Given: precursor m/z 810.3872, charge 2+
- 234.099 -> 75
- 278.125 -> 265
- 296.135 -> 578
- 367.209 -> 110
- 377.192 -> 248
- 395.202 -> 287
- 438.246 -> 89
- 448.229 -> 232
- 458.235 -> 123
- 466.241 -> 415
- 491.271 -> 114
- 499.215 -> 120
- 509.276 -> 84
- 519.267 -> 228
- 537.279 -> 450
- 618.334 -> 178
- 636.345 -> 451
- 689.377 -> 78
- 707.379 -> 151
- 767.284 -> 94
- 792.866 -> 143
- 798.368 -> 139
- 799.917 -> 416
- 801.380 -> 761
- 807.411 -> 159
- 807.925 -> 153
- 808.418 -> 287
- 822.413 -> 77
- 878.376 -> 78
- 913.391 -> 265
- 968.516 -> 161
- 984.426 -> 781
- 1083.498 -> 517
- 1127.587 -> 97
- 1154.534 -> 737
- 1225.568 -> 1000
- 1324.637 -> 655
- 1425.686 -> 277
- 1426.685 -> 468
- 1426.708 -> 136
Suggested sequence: GHTVAAVADC[Carbamidomethyl]FC[Carbamidomethyl]LAK (very high, 99%)
Formula: C69H110N20O21S2; Theoretical neutral mass: 1618.7596 Da; Intensity explained: 81%; Cleavages seen: 8 of 14; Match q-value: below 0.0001
Labelled peaks: 278.125 is b3-H2O; 296.135 is b3; 367.209 is a4; 377.192 is b4-H2O; 395.202 is b4; 438.246 is a5; 448.229 is b5-H2O; 466.241 is b5; 519.267 is b6-H2O; 537.279 is b6; 618.334 is b7-H2O; 636.345 is b7; 689.377 is b8-H2O; 707.379 is b8; 798.368 is y6; 801.380 is precursor-H2O++; 822.413 is b9; 913.391 is y7; 984.426 is y8; 1083.498 is y9; 1154.534 is y10; 1225.568 is y11; 1324.637 is y12; 1425.686 is y13; 1426.685 is y13 M+1

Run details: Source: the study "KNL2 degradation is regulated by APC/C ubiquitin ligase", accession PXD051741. Source organism: Arabidopsis thaliana. Sample details: extract: IgG bead affinity purification, in-gel tryptic digest. The peptides result from digestion with trypsin. For these measurements the instrument was maXis.